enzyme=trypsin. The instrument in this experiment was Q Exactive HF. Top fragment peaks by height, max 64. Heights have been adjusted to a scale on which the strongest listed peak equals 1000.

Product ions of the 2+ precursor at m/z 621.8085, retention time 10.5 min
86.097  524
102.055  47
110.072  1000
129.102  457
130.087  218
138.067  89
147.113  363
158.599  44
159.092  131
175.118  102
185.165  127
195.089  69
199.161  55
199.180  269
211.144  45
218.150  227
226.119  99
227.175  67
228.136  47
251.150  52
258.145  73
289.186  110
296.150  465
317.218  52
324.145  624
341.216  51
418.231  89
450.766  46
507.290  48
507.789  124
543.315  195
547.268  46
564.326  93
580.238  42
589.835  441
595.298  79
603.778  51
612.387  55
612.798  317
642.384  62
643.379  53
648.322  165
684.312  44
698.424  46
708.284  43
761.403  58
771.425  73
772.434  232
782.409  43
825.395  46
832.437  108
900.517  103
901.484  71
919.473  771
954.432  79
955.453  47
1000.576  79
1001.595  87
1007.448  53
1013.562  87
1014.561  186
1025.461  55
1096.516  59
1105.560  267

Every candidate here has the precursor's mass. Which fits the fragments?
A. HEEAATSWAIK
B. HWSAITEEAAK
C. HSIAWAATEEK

B.

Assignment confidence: almost certain, 99%
Assigned peaks:
86.097: immonium L/I
102.055: immonium E
110.072: immonium H
129.102: y1-H2O
130.087: y1-NH3
147.113: y1
159.092: immonium W
218.150: y2
289.186: y3
296.150: a2
324.145: b2
418.231: y4
547.268: y5
595.298: b5
612.798: prec-H2O^2
648.322: y6
761.403: y7
825.395: b7
832.437: y8
919.473: y9
954.432: b8
1007.448: b9-H2O
1025.461: b9
1096.516: b10
1105.560: y10